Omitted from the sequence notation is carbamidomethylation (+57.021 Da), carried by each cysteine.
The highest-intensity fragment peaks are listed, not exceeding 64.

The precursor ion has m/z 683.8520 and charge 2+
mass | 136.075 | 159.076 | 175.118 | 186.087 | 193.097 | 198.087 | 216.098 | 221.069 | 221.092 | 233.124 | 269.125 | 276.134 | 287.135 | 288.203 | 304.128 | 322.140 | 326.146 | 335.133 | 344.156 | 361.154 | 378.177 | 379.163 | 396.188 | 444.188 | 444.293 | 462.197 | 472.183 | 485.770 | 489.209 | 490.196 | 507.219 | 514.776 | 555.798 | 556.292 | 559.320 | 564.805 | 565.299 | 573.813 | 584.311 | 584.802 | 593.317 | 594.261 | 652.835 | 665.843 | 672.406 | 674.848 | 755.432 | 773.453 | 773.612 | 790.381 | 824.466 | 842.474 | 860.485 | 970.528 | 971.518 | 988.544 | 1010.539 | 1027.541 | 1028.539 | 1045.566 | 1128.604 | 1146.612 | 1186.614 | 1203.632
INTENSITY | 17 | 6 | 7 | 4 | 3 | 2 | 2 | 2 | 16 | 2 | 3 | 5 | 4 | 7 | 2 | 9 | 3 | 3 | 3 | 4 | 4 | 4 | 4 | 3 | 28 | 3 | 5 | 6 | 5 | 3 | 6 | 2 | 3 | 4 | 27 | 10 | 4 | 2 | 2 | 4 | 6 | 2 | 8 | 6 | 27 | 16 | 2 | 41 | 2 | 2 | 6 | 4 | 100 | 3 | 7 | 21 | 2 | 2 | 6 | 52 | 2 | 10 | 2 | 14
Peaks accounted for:
- y1, 175.118
- y2, 288.203
- y4, 444.293
- y5, 559.320
- y6, 672.406
- y7, 773.453
- y8, 860.485
- y9, 988.544
- y10, 1045.566
- y11, 1146.612
- y11++, 573.813
- y12, 1203.632
- b2, 221.092
- b3, 322.140
- b4, 379.163
- b5, 507.219
- y8-H2O, 842.474
- y9-H2O, 970.528
- y9-NH3, 971.518
- y9-H2O++, 485.770
- y10-NH3, 1028.539
- y10-NH3++, 514.776
- y11-H2O, 1128.604
- y11-H2O++, 564.805
- y11-NH3++, 565.299
- y12-NH3, 1186.614
- y12-H2O++, 593.317
- b3-H2O, 304.128
- b4-H2O, 361.154
- b5-H2O, 489.209
- b5-NH3, 490.196
- b8-H2O, 790.381
- a2, 193.097
- p-H2O++, 674.848
- internal-GT, 159.076
- internal-GQ, 186.087
- internal-QS-H2O, 198.087
- internal-QS, 216.098
- internal-TGQ-H2O, 269.125
- internal-TGQ, 287.135
- internal-GTGQ, 344.156
- imm(Y), 136.075
Peptide call: YGTGQSTLDGVIR [0.99]
Mods: none
Precursor mass error: +0.4 ppm
Explained intensity: 87%
Species: Ferrimicrobium acidiphilum

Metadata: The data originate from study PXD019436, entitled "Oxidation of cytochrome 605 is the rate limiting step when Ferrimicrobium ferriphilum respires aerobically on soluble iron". Origin (species): Ferrimicrobium acidiphilum DSM 19497. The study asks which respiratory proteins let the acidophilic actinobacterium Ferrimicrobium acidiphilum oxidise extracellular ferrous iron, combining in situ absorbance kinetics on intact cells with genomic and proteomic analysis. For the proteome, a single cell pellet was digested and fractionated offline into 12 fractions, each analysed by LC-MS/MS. Conditions of this sample: strain: DSM 19497; material: cells. Digested with trypsin. The peptide ions were fragmented by HCD; the mass spectrometer was Orbitrap Fusion.